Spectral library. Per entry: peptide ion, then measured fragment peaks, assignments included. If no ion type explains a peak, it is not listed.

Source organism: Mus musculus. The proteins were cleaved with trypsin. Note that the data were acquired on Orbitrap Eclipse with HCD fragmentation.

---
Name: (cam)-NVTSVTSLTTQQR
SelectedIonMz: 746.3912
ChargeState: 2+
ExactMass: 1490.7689
peak_mz: [1221.647, 1120.596, 1033.555, 934.499, 833.448, 728.412, 633.334, 532.289, 372.195, 354.181, 271.140, 243.145, 201.123, 187.108, 175.119, 173.128, 172.071, 158.092, 144.077]
ab: [0.958, 0.378, 0.200, 0.622, 0.272, 0.689, 0.227, 0.109, 0.688, 0.157, 0.482, 1.000, 0.150, 0.110, 0.597, 0.201, 0.200, 0.123, 0.180]
ion: ["y(11)", "y(10)", "y(9)", "y(8)", "y(7)", "y(6)-H2O", "y(5)", "y(4)", "b(3)", "b(3)-H2O", "b(2)", "a(2)", "internal VT", "internal SV", "y(1)", "internal VT-CO", "b(1)", "y(1)-NH3", "a(1)"]
ID confidence: 85%